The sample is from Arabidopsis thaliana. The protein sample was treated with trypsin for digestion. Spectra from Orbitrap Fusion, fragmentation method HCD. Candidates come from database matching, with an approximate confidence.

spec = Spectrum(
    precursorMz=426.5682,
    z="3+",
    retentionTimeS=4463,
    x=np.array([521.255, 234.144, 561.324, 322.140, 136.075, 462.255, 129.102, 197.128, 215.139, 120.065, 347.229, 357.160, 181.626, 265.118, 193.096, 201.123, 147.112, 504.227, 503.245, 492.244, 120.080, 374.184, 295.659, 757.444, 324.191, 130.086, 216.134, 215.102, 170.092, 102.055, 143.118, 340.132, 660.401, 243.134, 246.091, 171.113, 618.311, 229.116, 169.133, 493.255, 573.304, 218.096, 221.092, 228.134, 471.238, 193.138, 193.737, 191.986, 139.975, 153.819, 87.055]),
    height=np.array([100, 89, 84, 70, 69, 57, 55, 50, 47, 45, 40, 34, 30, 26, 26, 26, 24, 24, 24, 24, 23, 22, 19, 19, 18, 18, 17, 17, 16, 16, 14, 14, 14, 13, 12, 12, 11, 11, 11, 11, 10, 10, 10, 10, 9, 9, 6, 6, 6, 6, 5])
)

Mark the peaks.
87.055 is a1, 120.080 is F immonium, 129.102 is y1-H2O, 130.086 is y1-NH3, 147.112 is y1, 169.133 is PV-CO internal, 197.128 is PV internal, 201.123 is LS internal, 215.102 is VD internal, 216.134 is y2-H2O, 218.096 is a2, 229.116 is DL internal, 234.144 is y2, 246.091 is b2, 347.229 is y3, 357.160 is b3-NH3, 374.184 is b3, 462.255 is y4, 503.245 is b4-H2O, 504.227 is b4-NH3, 521.255 is b4, 561.324 is y5, 618.311 is b5, 757.444 is y7

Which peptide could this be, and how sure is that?
1. NMKFPVVDLSK	99%

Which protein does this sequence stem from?
1-aminocyclopropane-1-carboxylate oxidase 2 (ACO2, Q41931), residues 4 to 14; the same sequence is also encoded elsewhere (other genes: 1).

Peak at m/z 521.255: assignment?
The signal at m/z 521.255 corresponds to b4, namely the first 4 residues (NMKF), charge 1+.

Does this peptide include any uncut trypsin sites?
1 left uncut: after K3.